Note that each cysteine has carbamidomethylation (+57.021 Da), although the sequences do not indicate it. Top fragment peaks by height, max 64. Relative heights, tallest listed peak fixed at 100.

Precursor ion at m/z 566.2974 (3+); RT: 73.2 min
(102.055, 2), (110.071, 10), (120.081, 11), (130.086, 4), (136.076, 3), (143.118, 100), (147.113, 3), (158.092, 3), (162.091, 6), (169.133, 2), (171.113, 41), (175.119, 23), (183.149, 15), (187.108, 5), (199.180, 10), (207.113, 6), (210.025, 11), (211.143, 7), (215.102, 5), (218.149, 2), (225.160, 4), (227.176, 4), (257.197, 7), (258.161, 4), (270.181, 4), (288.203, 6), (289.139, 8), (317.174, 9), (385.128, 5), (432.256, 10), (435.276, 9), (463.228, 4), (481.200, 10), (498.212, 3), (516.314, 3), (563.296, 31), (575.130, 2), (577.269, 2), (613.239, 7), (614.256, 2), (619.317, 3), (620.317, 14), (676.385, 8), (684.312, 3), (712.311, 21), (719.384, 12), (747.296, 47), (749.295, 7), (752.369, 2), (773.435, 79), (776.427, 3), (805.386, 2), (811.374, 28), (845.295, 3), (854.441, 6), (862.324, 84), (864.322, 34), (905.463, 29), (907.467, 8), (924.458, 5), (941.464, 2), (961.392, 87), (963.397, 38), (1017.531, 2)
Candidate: SCHIDVVIPIMGTVR
How sure: highly likely, 90%
Modifications: only the fixed ones
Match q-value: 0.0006
From protein: Armadillo repeat-containing protein gudu (gudu, Q9VM21)
Protein positions: 261-275
Species: Drosophila melanogaster
Neutral mass: 1695.870 Da
Order not fixed by the main ion series: S1-H3, G12-V14
Annotation:
m/z 110.07: immonium H
m/z 158.09: y1-NH3
m/z 175.12: y1
m/z 385.13: b3
m/z 432.26: y4
m/z 498.21: b4
m/z 563.30: y5
m/z 613.24: b5
m/z 676.39: y6
m/z 684.31: a6
m/z 712.31: b6
m/z 773.44: y7
m/z 811.37: b7
m/z 924.46: b8

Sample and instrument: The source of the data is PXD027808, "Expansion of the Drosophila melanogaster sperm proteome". Sample origin: Drosophila melanogaster. Sample details: strain: w1118; material: sperm from seminal vesicles; time: 7 days old; medium: cornmeal medium. The digest was prepared with trypsin. The instrument in this experiment was Q Exactive.